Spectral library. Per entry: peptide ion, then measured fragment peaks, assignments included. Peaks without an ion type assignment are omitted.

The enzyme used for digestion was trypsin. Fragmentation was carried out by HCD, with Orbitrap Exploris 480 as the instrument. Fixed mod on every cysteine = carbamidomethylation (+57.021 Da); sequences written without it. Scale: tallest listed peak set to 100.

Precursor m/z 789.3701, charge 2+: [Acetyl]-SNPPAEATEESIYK
129.1022 (int. 12) (y1-18)
130.0863 (int. 7) (y1-17)
136.0759 (int. 19) (Y immonium)
141.1026 (int. 3) (int(PA-28))
147.1131 (int. 16) (y1)
169.0974 (int. 6) (int(PA))
226.0822 (int. 27) (b2-18)
244.0930 (int. 7) (b2)
266.1501 (int. 7) (int(PPA))
298.1402 (int. 5) (int(PAE))
310.1764 (int. 24) (y2)
313.1512 (int. 4) (a3)
341.1454 (int. 7) (b3)
369.1776 (int. 4) (int(PAEA))
395.1932 (int. 11) (int(PPAE))
423.2605 (int. 4) (y3)
466.2290 (int. 5) (int(PPAEA))
510.2962 (int. 8) (y4)
610.2968 (int. 5) (y11-18^2)
619.3019 (int. 21) (y11^2)
639.3348 (int. 6) (y5)
658.8215 (int. 8) (y12-18^2)
667.8278 (int. 100) (y12^2)
768.3781 (int. 5) (y6)
869.4253 (int. 10) (y7)
940.4608 (int. 18) (y8)
1051.4910 (int. 5) (y9-18)
1069.5045 (int. 14) (y9)
1140.5438 (int. 17) (y10)
1219.5857 (int. 8) (y11-18)
1237.5964 (int. 58) (y11)
1334.6517 (int. 13) (y12)
Match confidence: 99%